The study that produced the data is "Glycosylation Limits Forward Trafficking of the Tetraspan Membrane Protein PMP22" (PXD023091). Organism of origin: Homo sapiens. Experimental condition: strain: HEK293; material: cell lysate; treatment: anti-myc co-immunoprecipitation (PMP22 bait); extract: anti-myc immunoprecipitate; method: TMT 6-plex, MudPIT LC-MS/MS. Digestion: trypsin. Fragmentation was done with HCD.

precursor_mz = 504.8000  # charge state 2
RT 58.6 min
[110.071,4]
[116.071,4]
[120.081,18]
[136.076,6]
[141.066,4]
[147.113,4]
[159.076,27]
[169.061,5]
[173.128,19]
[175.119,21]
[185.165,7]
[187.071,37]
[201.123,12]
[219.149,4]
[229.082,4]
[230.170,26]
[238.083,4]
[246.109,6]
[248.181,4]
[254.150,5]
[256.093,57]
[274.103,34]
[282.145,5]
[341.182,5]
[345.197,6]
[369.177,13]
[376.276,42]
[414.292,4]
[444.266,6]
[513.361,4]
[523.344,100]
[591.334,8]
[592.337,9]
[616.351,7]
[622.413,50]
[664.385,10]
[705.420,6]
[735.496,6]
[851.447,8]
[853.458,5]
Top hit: DASLVFK[+229.1629] (high, 98%)
PTMs: a TMT 6/10/11-plex tag on K7; Elemental formula: C44[13C]4H78N9[15N]O13; Calculated mass: 1007.5854 Da; Mass error: +0.0 ppm; Organism: Homo sapiens; Residues the ladder does not order: D1-A2
Explained peaks: {"imm. F": 120.081, "a_2": 159.076, "b_2-H2O": 169.061, "int. SL-CO": 173.128, "b_2": 187.071, "int. SL": 201.123, "intact tag": 230.170, "a_3": 246.109, "b_3-H2O": 256.093, "b_3": 274.103, "b_4-H2O": 369.177, "y_1": 376.276, "y_2": 523.344, "y_3": 622.413, "y_4": 735.496}